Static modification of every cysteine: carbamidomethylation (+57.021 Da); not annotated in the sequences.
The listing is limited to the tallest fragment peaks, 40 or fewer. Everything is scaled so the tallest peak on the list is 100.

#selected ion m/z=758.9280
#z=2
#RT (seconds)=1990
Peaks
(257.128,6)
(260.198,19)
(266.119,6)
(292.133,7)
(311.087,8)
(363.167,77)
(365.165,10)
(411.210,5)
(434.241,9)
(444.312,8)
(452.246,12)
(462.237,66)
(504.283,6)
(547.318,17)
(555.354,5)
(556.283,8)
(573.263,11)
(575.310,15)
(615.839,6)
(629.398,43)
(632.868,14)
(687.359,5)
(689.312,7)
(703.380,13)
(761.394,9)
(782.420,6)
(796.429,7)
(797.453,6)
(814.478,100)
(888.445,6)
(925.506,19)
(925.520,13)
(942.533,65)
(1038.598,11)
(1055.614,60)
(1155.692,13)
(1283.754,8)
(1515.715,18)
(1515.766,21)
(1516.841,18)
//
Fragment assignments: {"260.198": "y2", "444.312": "y4", "629.398": "y6", "814.478": "y8", "942.533": "y9", "1055.614": "y10", "363.167": "b3", "462.237": "b4", "575.310": "b5", "703.380": "b6", "888.445": "b8", "555.354": "y5-NH3", "797.453": "y8-NH3", "925.506": "y9-NH3", "1038.598": "y10-NH3", "434.241": "a4", "1516.841": "parent", "504.283": "int(YQVL)"}
Interpretation: AYQVLQGQGQAIIK
Confidence: confident
Molecular formula: C68H113N19O20
Explained intensity: 72%
Cleavages seen: 7 of 13
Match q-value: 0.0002
Measured neutral mass: 1515.841 Da
Termini: one end was not made by the enzyme

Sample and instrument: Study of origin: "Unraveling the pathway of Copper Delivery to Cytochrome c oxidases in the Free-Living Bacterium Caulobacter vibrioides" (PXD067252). Species of origin: Caulobacter vibrioides NA1000. Recorded for this sample: strain: NA1000; material: whole cells. The sample was digested using trypsin. The mass spectrometer was timsTOF Pro.